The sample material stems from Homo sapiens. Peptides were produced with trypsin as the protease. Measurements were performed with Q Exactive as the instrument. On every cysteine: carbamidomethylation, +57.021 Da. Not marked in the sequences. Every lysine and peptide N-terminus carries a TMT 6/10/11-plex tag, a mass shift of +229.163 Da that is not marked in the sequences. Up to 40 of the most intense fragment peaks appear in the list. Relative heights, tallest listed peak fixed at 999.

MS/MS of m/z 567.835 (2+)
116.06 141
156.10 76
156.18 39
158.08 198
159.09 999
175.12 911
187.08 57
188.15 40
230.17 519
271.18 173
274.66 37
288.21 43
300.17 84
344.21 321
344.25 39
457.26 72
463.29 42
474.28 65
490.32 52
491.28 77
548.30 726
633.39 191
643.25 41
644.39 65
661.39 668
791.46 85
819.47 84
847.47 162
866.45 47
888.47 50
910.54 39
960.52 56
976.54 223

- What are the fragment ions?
  175.12 = y1 +R, 288.21 = y2 +L, 474.28 = y3 +W, 644.39 = y5 +GI, 791.46 = y6 +F, 344.21 = b1 +N, 491.28 = b2 +F, 548.30 = b3 +G, 661.39 = b4 +I, 847.47 = b5 +W, 271.18 = y2-NH3, 457.26 = y3-NH3, 463.29 = a2, 633.39 = a4, 300.17 = int(IW), 159.09 = W immonium, 230.17 = tag ion

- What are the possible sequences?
  NFGIWLR
ID confidence: near certain, 99%

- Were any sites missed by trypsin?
  None were missed.

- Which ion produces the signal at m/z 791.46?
  The identity of the m/z 791.46 peak is y6: the last 6 residues (FGIWLR), charge 1+.

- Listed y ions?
  y1, y2, y3, y5 and y6.